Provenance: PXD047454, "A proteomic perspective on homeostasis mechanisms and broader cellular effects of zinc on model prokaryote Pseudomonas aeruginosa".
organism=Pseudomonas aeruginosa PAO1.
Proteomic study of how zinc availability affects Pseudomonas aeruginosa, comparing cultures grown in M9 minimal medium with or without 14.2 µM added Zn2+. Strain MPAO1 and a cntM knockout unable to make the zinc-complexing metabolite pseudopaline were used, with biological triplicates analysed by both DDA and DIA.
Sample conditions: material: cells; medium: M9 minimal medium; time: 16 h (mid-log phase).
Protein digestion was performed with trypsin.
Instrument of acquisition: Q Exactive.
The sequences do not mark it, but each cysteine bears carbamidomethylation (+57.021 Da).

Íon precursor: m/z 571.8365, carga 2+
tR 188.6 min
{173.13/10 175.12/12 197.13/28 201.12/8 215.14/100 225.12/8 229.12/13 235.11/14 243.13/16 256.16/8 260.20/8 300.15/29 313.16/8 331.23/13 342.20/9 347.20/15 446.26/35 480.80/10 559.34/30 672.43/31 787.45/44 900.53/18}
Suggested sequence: ELLDLIDALK
Confidence: very strong
Mods: none
Monoisotopic mass: 1141.6594 Da
Explained intensity: 77%
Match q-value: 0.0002
Species: Pseudomonas aeruginosa
Neutral mass: 1141.658 Da
Residues the ladder does not order: E1-L2, L9-K10
Peak identities:
{173.13/10 [?] 175.12/12 [?] 197.13/28 [?] 201.12/8 [int LD-CO] 215.14/100 [a2] 225.12/8 [b2-H2O] 229.12/13 [int LD] 235.11/14 [?] 243.13/16 [b2] 256.16/8 [?] 260.20/8 [y2] 300.15/29 [int IDA] 313.16/8 [?] 331.23/13 [y3] 342.20/9 [int LLD] 347.20/15 [?] 446.26/35 [y4] 480.80/10 [?] 559.34/30 [y5] 672.43/31 [y6] 787.45/44 [y7] 900.53/18 [y8]}